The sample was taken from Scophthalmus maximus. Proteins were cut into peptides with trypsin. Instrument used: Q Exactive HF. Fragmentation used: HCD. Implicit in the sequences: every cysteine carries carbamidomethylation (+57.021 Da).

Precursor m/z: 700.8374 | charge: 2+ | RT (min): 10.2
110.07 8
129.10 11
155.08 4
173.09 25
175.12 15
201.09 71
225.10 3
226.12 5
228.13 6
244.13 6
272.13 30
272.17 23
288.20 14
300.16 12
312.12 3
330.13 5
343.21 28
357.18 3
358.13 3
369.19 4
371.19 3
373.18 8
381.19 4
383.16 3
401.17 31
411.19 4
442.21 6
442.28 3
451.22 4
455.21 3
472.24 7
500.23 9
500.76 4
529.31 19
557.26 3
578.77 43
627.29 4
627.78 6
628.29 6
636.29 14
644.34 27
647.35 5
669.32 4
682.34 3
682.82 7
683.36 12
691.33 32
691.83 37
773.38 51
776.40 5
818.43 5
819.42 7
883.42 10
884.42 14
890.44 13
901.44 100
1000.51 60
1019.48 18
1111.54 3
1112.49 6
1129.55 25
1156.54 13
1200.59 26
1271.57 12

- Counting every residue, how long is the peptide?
  Its length is 13 residues.

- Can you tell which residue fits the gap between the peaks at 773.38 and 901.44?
  The step is 128.06; glutamine (Q) has residue mass 128.06 and matches it.

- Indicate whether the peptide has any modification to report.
  Nope.

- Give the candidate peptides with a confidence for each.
  - AEAEVQEDSVAPR (confident)

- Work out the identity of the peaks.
  a2 173.09, y1 175.12, b2 201.09, internal-VQ 228.13, a3 244.13, b3 272.13, y2 272.17, internal-AEV 300.16, internal-EAE-H2O 312.12, internal-EAE 330.13, y3 343.21, internal-EVQ 357.18, b4-H2O 383.16, b4 401.17, y8-H2O(2+) 442.21, y4 442.28, y8(2+) 451.22, b5 500.23, y9(2+) 500.76, y5 529.31, y6 644.34, precursor-H2O(2+) 691.83, y7 773.38, y8-H2O 883.42, y8-NH3 884.42, y8 901.44, y9 1000.51, y10-H2O 1111.54, y10 1129.55, y11 1200.59

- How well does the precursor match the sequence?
  +1.6 ppm, based on a calculated m/z of 700.8362.